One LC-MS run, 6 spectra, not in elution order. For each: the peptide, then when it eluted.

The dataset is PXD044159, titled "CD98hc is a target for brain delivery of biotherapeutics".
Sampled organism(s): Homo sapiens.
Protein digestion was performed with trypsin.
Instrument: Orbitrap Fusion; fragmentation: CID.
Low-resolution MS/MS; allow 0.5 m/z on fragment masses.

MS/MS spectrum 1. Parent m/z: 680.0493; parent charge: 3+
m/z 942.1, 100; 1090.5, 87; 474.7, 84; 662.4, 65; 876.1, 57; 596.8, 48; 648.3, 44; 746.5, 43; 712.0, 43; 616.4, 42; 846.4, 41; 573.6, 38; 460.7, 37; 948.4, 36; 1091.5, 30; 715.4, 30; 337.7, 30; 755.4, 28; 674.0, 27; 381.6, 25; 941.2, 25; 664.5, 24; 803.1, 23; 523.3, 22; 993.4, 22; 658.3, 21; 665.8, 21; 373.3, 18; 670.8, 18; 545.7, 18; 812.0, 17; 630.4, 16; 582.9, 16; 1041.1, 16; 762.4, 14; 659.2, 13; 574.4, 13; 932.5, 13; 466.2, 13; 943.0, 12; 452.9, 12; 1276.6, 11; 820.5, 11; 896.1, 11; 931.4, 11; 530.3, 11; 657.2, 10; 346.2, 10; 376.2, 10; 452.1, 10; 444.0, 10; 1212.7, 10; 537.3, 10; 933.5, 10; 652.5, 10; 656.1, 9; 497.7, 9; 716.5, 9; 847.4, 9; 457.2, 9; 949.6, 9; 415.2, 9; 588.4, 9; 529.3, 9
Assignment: (tmt)-ARPHAWPFMVSLQLR, probability 99%
Fragment annotation:
m/z 942.1, 100 [none]; 1090.5, 87 [y9]; 474.7, 84 [b6++]; 662.4, 65 [b9++]; 876.1, 57 [b13++]; 596.8, 48 [b8++]; 648.3, 44 [none]; 746.5, 43 [b11-H2O++]; 712.0, 43 [b10++]; 616.4, 42 [y5]; 846.4, 41 [y7]; 573.6, 38 [none]; 460.7, 37 [none]; 948.4, 36 [b6]; 1091.5, 30 [y9 isotope]; 715.4, 30 [y6]; 337.7, 30 [none]; 755.4, 28 [b11++]; 674.0, 27 [none]; 381.6, 25 [b5++]; 941.2, 25 [none]; 664.5, 24 [none]; 803.1, 23 [b12-H2O++]; 523.3, 22 [b7++]; 993.4, 22 [y8]; 658.3, 21 [none]; 665.8, 21 [none]; 373.3, 18 [none]; 670.8, 18 [none]; 545.7, 18 [y9++]; 812.0, 17 [b12++]; 630.4, 16 [none]; 582.9, 16 [none]; 1041.1, 16 [none]; 762.4, 14 [b5]; 659.2, 13 [none]; 574.4, 13 [none]; 932.5, 13 [b14++]; 466.2, 13 [none]; 943.0, 12 [none]; 452.9, 12 [none]; 1276.6, 11 [y10]; 820.5, 11 [none]; 896.1, 11 [none]; 931.4, 11 [b6-NH3]; 530.3, 11 [none]; 657.2, 10 [none]; 346.2, 10 [b4++]; 376.2, 10 [none]; 452.1, 10 [none]; 444.0, 10 [none]; 1212.7, 10 [none]; 537.3, 10 [none]; 933.5, 10 [none]; 652.5, 10 [none]; 656.1, 9 [none]; 497.7, 9 [y8++]; 716.5, 9 [y6 isotope]; 847.4, 9 [y7 isotope]; 457.2, 9 [b2]; 949.6, 9 [b6 isotope]; 415.2, 9 [none]; 588.4, 9 [none]; 529.3, 9 [y4]
Eluted at 116.5 min

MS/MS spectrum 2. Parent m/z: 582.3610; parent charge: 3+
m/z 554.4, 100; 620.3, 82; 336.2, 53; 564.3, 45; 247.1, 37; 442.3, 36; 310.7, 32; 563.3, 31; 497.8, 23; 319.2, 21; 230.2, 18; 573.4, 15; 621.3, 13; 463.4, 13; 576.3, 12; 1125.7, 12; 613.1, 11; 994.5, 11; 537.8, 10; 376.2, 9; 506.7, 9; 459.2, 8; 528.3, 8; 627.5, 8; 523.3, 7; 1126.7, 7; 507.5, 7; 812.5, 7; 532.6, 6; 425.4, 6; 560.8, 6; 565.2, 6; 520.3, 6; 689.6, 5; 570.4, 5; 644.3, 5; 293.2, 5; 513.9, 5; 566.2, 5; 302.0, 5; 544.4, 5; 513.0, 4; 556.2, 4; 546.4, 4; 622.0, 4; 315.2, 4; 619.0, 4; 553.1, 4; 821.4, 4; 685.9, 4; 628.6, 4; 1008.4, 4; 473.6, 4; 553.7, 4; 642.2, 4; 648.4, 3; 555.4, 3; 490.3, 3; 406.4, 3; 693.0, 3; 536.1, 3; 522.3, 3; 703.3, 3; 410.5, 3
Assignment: (tmt)-SLTLPALSLPM(ox)K(tmt), probability 99%
Fragment annotation:
m/z 554.4, 100 [b9-H2O++]; 620.3, 82 [y3]; 336.2, 53 [none]; 564.3, 45 [none]; 247.1, 37 [none]; 442.3, 36 [none]; 310.7, 32 [y3++]; 563.3, 31 [b9++]; 497.8, 23 [b8-H2O++]; 319.2, 21 [none]; 230.2, 18 [none]; 573.4, 15 [none]; 621.3, 13 [y3 isotope]; 463.4, 13 [b7++]; 576.3, 12 [precursor-H2O+++]; 1125.7, 12 [b9]; 613.1, 11 [none]; 994.5, 11 [b8-H2O]; 537.8, 10 [none]; 376.2, 9 [y1]; 506.7, 9 [b8++]; 459.2, 8 [none]; 528.3, 8 [none]; 627.5, 8 [none]; 523.3, 7 [y2]; 1126.7, 7 [b9 isotope]; 507.5, 7 [none]; 812.5, 7 [b6]; 532.6, 6 [none]; 425.4, 6 [none]; 560.8, 6 [none]; 565.2, 6 [none]; 520.3, 6 [none]; 689.6, 5 [none]; 570.4, 5 [none]; 644.3, 5 [b4]; 293.2, 5 [none]; 513.9, 5 [none]; 566.2, 5 [none]; 302.0, 5 [none]; 544.4, 5 [none]; 513.0, 4 [none]; 556.2, 4 [none]; 546.4, 4 [none]; 622.0, 4 [none]; 315.2, 4 [none]; 619.0, 4 [none]; 553.1, 4 [none]; 821.4, 4 [none]; 685.9, 4 [none]; 628.6, 4 [none]; 1008.4, 4 [none]; 473.6, 4 [none]; 553.7, 4 [none]; 642.2, 4 [none]; 648.4, 3 [none]; 555.4, 3 [none]; 490.3, 3 [none]; 406.4, 3 [none]; 693.0, 3 [none]; 536.1, 3 [none]; 522.3, 3 [none]; 703.3, 3 [none]; 410.5, 3 [none]
Eluted at 155.0 min

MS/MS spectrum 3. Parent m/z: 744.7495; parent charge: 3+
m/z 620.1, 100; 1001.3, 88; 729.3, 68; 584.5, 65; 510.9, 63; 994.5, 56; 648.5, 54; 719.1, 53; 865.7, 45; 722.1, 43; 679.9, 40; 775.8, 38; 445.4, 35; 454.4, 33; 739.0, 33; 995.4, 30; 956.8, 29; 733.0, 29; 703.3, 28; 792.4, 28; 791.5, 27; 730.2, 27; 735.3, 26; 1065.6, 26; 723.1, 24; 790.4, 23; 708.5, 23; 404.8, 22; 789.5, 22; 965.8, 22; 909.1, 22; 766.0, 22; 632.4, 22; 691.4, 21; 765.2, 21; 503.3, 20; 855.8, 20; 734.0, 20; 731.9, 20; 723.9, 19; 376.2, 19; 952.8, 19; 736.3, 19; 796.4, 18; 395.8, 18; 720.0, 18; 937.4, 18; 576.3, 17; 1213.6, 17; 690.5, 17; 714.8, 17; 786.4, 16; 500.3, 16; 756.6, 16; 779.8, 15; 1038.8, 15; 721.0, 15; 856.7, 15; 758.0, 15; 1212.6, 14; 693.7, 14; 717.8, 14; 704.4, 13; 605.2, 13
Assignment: (tmt)-IGAVHTVIFAGFSAESLAGR, probability 99%
Fragment annotation:
m/z 620.1, 100 [b10++]; 1001.3, 88 [b18++]; 729.3, 68 [none]; 584.5, 65 [b9++]; 510.9, 63 [b8++]; 994.5, 56 [y10]; 648.5, 54 [b11++]; 719.1, 53 [none]; 865.7, 45 [b15++]; 722.1, 43 [b12++]; 679.9, 40 [none]; 775.8, 38 [none]; 445.4, 35 [none]; 454.4, 33 [b7++]; 739.0, 33 [precursor-H2O+++]; 995.4, 30 [y10 isotope]; 956.8, 29 [none]; 733.0, 29 [none]; 703.3, 28 [y7]; 792.4, 28 [none]; 791.5, 27 [none]; 730.2, 27 [none]; 735.3, 26 [none]; 1065.6, 26 [y11]; 723.1, 24 [none]; 790.4, 23 [y8 or b6-H2O]; 708.5, 23 [none]; 404.8, 22 [b6++]; 789.5, 22 [none]; 965.8, 22 [b17++]; 909.1, 22 [b16++]; 766.0, 22 [none]; 632.4, 22 [y6]; 691.4, 21 [none]; 765.2, 21 [none]; 503.3, 20 [y5]; 855.8, 20 [none]; 734.0, 20 [none]; 731.9, 20 [none]; 723.9, 19 [none]; 376.2, 19 [none]; 952.8, 19 [none]; 736.3, 19 [none]; 796.4, 18 [none]; 395.8, 18 [y8++ or b6-H2O++]; 720.0, 18 [none]; 937.4, 18 [y9]; 576.3, 17 [none]; 1213.6, 17 [none]; 690.5, 17 [none]; 714.8, 17 [none]; 786.4, 16 [none]; 500.3, 16 [none]; 756.6, 16 [b13-H2O++]; 779.8, 15 [none]; 1038.8, 15 [none]; 721.0, 15 [none]; 856.7, 15 [none]; 758.0, 15 [none]; 1212.6, 14 [y12]; 693.7, 14 [none]; 717.8, 14 [none]; 704.4, 13 [y7 isotope]; 605.2, 13 [none]
Eluted at 147.4 min

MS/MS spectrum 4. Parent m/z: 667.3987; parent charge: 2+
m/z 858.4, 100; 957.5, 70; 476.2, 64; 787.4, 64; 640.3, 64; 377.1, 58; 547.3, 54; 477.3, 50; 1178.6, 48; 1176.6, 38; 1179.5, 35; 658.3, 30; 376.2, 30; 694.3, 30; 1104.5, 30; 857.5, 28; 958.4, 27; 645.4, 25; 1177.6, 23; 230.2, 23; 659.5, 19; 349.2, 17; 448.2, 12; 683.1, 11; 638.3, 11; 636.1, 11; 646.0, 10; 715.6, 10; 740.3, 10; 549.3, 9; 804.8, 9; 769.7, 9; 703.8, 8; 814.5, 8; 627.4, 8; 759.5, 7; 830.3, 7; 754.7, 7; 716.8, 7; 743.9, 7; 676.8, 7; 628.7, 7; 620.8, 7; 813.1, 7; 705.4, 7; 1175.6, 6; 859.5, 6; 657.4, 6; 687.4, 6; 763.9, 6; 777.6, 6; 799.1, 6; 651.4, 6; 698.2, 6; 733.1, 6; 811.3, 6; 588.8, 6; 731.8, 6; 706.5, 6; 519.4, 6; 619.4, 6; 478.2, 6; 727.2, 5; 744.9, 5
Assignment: (tmt)-FVAFYTK(tmt), probability 99%
Fragment annotation:
m/z 858.4, 100 [y5]; 957.5, 70 [y6]; 476.2, 64 [b2]; 787.4, 64 [y4]; 640.3, 64 [y3]; 377.1, 58 [b1]; 547.3, 54 [b3]; 477.3, 50 [y2]; 1178.6, 48 [none]; 1176.6, 38 [none]; 1179.5, 35 [none]; 658.3, 30 [precursor-H2O++]; 376.2, 30 [y1]; 694.3, 30 [b4]; 1104.5, 30 [none]; 857.5, 28 [b5]; 958.4, 27 [none]; 645.4, 25 [none]; 1177.6, 23 [none]; 230.2, 23 [none]; 659.5, 19 [none]; 349.2, 17 [a1]; 448.2, 12 [a2]; 683.1, 11 [none]; 638.3, 11 [none]; 636.1, 11 [none]; 646.0, 10 [none]; 715.6, 10 [none]; 740.3, 10 [none]; 549.3, 9 [none]; 804.8, 9 [none]; 769.7, 9 [none]; 703.8, 8 [none]; 814.5, 8 [none]; 627.4, 8 [none]; 759.5, 7 [none]; 830.3, 7 [none]; 754.7, 7 [none]; 716.8, 7 [none]; 743.9, 7 [none]; 676.8, 7 [none]; 628.7, 7 [none]; 620.8, 7 [none]; 813.1, 7 [none]; 705.4, 7 [none]; 1175.6, 6 [none]; 859.5, 6 [y5 isotope]; 657.4, 6 [none]; 687.4, 6 [none]; 763.9, 6 [none]; 777.6, 6 [none]; 799.1, 6 [none]; 651.4, 6 [none]; 698.2, 6 [none]; 733.1, 6 [none]; 811.3, 6 [none]; 588.8, 6 [none]; 731.8, 6 [none]; 706.5, 6 [none]; 519.4, 6 [a3]; 619.4, 6 [none]; 478.2, 6 [y2 isotope]; 727.2, 5 [none]; 744.9, 5 [none]
Eluted at 114.2 min

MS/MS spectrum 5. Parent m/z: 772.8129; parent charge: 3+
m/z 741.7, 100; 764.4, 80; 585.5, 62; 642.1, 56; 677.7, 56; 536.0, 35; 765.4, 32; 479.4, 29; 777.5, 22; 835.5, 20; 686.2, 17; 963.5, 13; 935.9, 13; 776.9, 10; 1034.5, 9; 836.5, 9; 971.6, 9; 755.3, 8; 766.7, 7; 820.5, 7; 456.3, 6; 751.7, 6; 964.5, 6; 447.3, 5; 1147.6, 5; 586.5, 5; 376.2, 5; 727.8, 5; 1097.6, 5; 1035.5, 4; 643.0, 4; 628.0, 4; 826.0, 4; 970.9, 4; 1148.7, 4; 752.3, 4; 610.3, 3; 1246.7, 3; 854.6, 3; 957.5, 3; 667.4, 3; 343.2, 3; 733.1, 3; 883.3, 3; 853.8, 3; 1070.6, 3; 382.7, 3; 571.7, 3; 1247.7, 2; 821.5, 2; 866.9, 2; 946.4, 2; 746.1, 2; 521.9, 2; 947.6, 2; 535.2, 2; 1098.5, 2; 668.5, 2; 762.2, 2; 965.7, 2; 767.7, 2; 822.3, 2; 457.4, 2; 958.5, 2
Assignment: (tmt)-LLPPGIHIVIAQAPGYAK(tmt), probability 99%
Fragment annotation:
m/z 741.7, 100 [b12++]; 764.4, 80 [y5]; 585.5, 62 [b9++]; 642.1, 56 [b10++]; 677.7, 56 [b11++]; 536.0, 35 [b8++]; 765.4, 32 [y5 isotope]; 479.4, 29 [b7++]; 777.5, 22 [none]; 835.5, 20 [y6]; 686.2, 17 [none]; 963.5, 13 [y7]; 935.9, 13 [b16++]; 776.9, 10 [b13++]; 1034.5, 9 [y8]; 836.5, 9 [y6 isotope]; 971.6, 9 [none]; 755.3, 8 [none]; 766.7, 7 [none]; 820.5, 7 [b6]; 456.3, 6 [b2]; 751.7, 6 [none]; 964.5, 6 [y7 isotope]; 447.3, 5 [y2]; 1147.6, 5 [y9]; 586.5, 5 [none]; 376.2, 5 [y1]; 727.8, 5 [none]; 1097.6, 5 [none]; 1035.5, 4 [y8 isotope]; 643.0, 4 [none]; 628.0, 4 [none]; 826.0, 4 [none]; 970.9, 4 [none]; 1148.7, 4 [y9 isotope]; 752.3, 4 [none]; 610.3, 3 [y3]; 1246.7, 3 [y10]; 854.6, 3 [none]; 957.5, 3 [b7]; 667.4, 3 [y4]; 343.2, 3 [b1]; 733.1, 3 [none]; 883.3, 3 [none]; 853.8, 3 [none]; 1070.6, 3 [b8]; 382.7, 3 [y5++]; 571.7, 3 [none]; 1247.7, 2 [y10 isotope]; 821.5, 2 [b6 isotope]; 866.9, 2 [none]; 946.4, 2 [none]; 746.1, 2 [none]; 521.9, 2 [none]; 947.6, 2 [none]; 535.2, 2 [none]; 1098.5, 2 [none]; 668.5, 2 [none]; 762.2, 2 [none]; 965.7, 2 [none]; 767.7, 2 [none]; 822.3, 2 [none]; 457.4, 2 [b2 isotope]; 958.5, 2 [b7 isotope]
Eluted at 151.6 min

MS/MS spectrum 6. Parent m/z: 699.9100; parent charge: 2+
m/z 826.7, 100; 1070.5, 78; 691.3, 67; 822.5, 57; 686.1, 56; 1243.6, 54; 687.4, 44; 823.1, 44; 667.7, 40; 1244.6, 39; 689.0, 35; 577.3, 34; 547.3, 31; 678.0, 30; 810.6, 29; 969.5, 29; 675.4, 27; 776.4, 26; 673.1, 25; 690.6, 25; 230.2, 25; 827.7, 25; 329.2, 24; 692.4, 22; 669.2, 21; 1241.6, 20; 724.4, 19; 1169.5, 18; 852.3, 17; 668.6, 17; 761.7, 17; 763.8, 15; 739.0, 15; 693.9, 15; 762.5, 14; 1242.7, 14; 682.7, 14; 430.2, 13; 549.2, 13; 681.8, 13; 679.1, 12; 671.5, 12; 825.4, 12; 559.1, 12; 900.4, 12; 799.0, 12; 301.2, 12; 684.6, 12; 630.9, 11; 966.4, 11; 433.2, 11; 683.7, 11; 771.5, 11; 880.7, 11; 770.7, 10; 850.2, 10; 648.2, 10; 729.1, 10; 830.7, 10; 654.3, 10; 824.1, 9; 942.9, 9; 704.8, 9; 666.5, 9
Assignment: (tmt)-VTFFQNGK(tmt), probability 99%
Fragment annotation:
m/z 826.7, 100 [none]; 1070.5, 78 [y7]; 691.3, 67 [precursor-H2O++]; 822.5, 57 [y5]; 686.1, 56 [none]; 1243.6, 54 [none]; 687.4, 44 [none]; 823.1, 44 [none]; 667.7, 40 [none]; 1244.6, 39 [none]; 689.0, 35 [none]; 577.3, 34 [b3]; 547.3, 31 [y3]; 678.0, 30 [none]; 810.6, 29 [none]; 969.5, 29 [y6]; 675.4, 27 [y4]; 776.4, 26 [none]; 673.1, 25 [none]; 690.6, 25 [none]; 230.2, 25 [none]; 827.7, 25 [none]; 329.2, 24 [b1]; 692.4, 22 [none]; 669.2, 21 [none]; 1241.6, 20 [none]; 724.4, 19 [b4]; 1169.5, 18 [none]; 852.3, 17 [b5]; 668.6, 17 [none]; 761.7, 17 [none]; 763.8, 15 [none]; 739.0, 15 [none]; 693.9, 15 [none]; 762.5, 14 [none]; 1242.7, 14 [none]; 682.7, 14 [none]; 430.2, 13 [b2]; 549.2, 13 [none]; 681.8, 13 [none]; 679.1, 12 [none]; 671.5, 12 [none]; 825.4, 12 [none]; 559.1, 12 [none]; 900.4, 12 [none]; 799.0, 12 [none]; 301.2, 12 [a1]; 684.6, 12 [none]; 630.9, 11 [none]; 966.4, 11 [b6]; 433.2, 11 [y2]; 683.7, 11 [none]; 771.5, 11 [none]; 880.7, 11 [none]; 770.7, 10 [none]; 850.2, 10 [none]; 648.2, 10 [none]; 729.1, 10 [none]; 830.7, 10 [none]; 654.3, 10 [none]; 824.1, 9 [none]; 942.9, 9 [none]; 704.8, 9 [none]; 666.5, 9 [none]
Eluted at 90.6 min